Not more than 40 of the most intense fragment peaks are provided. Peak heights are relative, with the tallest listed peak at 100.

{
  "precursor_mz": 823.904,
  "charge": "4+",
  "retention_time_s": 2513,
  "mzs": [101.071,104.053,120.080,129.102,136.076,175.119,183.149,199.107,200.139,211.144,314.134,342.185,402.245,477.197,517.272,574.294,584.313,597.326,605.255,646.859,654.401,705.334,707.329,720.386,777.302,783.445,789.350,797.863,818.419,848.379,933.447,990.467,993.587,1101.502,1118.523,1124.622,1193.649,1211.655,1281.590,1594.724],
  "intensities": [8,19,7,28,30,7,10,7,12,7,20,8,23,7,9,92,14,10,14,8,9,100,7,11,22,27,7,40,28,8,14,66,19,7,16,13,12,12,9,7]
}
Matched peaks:
* 175.119 = y1+ +R
* 402.245 = y3+ +LN
* 517.272 = y4+ +D
* 574.294 = y5+ +G
* 705.334 = y6+ +M
* 818.419 = y7+ +I
* 933.447 = y8+ +D
* 990.467 = y9+ +G
* 1118.523 = y10+ +Q
* 1281.590 = y11+ +Y
* 1594.724 = y14+ +PTD
* 797.863 = y14++
* 848.379 = y15++ +T
* 200.139 = b2+ +AK
* 654.401 = b6+
* 783.445 = b7+ +E
* 993.587 = b9+ +PI
* 1124.622 = b10+ +M
* 1211.655 = b11+ +S
* 720.386 = b13++ +VE
* 1101.502 = y10-NH3+
* 789.350 = y14-NH3++
* 1193.649 = b11-H2O+
* 597.326 = b11-H2O++
* 646.859 = b12-H2O++
* 183.149 = int(PI-CO)
* 199.107 = int(TP)
* 211.144 = int(PI)
* 314.134 = int(PTD)
* 342.185 = int(PIM)
* 477.197 = int(PTDY)
* 584.313 = int(PIMLE)
* 605.255 = int(PTDYQ)
* 101.071 = imm Q
* 104.053 = imm M
* 136.076 = imm Y
Suggested sequence: AKPIMLEPIMSVEASTPTDYQGDIMGDLNR
Est. probability: 0.99
Mods: none
Formula: C141H230N36O48S3
Matched intensity: 92%
Backbone bonds with an ion: 19 of 29
Organism: Akkermansia muciniphila
Neutral mass: 3291.587 Da
Order not fixed by the main ion series: A1-K2, P3-L6, P8-I9, V12-E13, A14-S15, P17-D19, L28-N29

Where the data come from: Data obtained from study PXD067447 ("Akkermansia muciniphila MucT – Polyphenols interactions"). Source species: Akkermansia muciniphila ATCC BAA-835. Sample conditions: strain: MucT (ATCC BAA-835); material: cells; medium: basal medium; treatment: vehicle control; time: 21 h. Proteins were proteolysed with trypsin. The instrument in this experiment was Orbitrap Exploris 480; ions were fragmented by HCD.